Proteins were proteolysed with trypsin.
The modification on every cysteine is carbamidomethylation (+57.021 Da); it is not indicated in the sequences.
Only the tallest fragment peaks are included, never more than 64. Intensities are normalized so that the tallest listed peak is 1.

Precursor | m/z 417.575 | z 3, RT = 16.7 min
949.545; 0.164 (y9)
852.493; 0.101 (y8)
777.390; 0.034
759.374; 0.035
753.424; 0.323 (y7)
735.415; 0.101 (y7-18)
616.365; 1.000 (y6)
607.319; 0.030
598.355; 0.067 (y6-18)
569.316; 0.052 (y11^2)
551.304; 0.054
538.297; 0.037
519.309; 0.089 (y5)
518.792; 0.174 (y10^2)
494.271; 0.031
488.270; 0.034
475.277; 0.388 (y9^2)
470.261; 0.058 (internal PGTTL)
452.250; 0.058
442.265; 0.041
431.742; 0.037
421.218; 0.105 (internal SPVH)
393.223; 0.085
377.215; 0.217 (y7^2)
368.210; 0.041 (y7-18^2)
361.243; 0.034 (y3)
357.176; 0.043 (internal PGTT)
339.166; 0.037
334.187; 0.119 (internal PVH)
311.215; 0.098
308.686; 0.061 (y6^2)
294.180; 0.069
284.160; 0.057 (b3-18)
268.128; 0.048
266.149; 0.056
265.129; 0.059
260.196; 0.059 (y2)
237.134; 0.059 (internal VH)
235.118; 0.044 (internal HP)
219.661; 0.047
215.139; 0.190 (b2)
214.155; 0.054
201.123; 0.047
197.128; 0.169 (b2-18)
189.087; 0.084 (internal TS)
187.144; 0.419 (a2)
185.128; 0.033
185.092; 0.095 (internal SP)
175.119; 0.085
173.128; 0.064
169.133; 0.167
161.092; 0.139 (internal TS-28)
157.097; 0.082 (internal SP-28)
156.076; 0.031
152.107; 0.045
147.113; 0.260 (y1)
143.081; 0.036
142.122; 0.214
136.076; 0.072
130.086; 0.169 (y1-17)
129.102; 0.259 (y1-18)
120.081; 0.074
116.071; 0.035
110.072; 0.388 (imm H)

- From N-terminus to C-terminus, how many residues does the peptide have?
  The peptide has 12 residues.

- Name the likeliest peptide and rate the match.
  ITSPVHPGTTLK - 99%

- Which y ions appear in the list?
  y1, y2, y3, y5, y6, y7, y8, y9, y10 and y11.

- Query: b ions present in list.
  b2.

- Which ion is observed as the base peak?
  Peak at m/z 616.365, assigned y6: the last 6 residues (PGTTLK), charge 1+.